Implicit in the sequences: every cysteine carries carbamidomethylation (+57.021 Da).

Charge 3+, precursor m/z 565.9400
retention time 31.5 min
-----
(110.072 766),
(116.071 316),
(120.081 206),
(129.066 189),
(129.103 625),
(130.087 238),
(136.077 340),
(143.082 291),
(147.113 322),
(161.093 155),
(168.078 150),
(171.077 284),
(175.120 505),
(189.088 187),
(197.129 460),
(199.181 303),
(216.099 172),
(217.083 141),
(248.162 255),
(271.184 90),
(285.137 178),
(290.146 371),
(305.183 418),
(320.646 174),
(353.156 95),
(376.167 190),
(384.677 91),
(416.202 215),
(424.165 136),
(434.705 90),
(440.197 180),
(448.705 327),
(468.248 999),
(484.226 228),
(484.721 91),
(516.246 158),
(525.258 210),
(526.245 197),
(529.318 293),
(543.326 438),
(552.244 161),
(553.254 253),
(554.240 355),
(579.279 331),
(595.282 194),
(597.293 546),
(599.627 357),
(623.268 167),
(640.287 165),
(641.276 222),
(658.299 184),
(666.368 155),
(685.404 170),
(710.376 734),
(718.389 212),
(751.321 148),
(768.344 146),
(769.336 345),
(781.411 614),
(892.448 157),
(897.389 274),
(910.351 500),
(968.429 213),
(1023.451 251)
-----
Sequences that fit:
  QGTFHSQQ[Deamidated]ALEYGTK (possible, 55%)
  QGTFHSQ[Deamidated]QALEYGTK (unlikely, 30%)
  QGTFHSQQALEYGTK via the M+1 peak (unlikely, 10%)
Protein match: Succinate--CoA ligase [ADP/GDP-forming] subunit alpha, mitochondrial (SUCLG1, P53597)
Precursor neutral mass: 1694.798 Da
Peak identities (top candidate): 147.11 y1; 248.16 y2; 305.18 y3; 468.25 y4; 597.29 y5; 710.38 y6; 781.41 y7; 658.30 b6; 129.10 y1-18; 130.09 y1-17; 116.07 y2-17^2+; 579.28 y5-18; 290.15 y5-18^2+; 892.45 y8-18; 168.08 b2-18; 553.25 b5-18; 554.24 b5-17; 640.29 b6-18; 641.28 b6-17; 320.65 b6-18^2+; 768.34 b7-18; 769.34 b7-17; 384.68 b7-18^2+; 897.39 b8-18; 968.43 b9-18; 484.72 b9-18^2+; 216.10 int. SQ; 285.14 int. FH; 353.16 int. HSQ; 110.07 imm(H); 120.08 imm(F); 136.08 imm(Y)

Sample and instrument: Organism: Homo sapiens. Digestion enzyme: trypsin. Ions fragmented via HCD.